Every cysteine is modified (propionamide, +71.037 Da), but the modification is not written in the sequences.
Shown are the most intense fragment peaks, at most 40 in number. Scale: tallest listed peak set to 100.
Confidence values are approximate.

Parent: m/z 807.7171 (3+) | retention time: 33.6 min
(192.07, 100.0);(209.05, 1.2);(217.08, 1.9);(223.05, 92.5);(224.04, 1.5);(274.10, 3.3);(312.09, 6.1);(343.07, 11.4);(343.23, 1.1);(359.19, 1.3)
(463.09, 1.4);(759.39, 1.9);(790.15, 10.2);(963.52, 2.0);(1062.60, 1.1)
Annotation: y3 +PVK 343.23, y8 963.52, y9 +V 1062.60, y13^2 759.39, b2 +TD 217.08, b3 +G 274.10
Proposed peptides:
  TDGLEDSADPTEQVYTNNKPVK (high, 90%)
PTMs: none
Formula: C102H161N27O41
Precursor mass error: -2.0 ppm
Matched intensity: 5%
Bonds covered: 6 of 21
Taxon: Mus musculus
Measured neutral mass: 2420.129 Da

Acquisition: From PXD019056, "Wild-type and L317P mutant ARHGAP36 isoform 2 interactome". The sample under study is from Mus musculus. Recorded for this sample: strain: NIH-3T3; material: fibroblast cells; treatment: retroviral transduction of ARHGAP36-LAP; time: 24 hours after transduction; medium: DMEM with 10% calf serum; extract: LAP tandem affinity purification (anti-GFP and S-protein beads), on-bead digest. The digest was prepared with trypsin.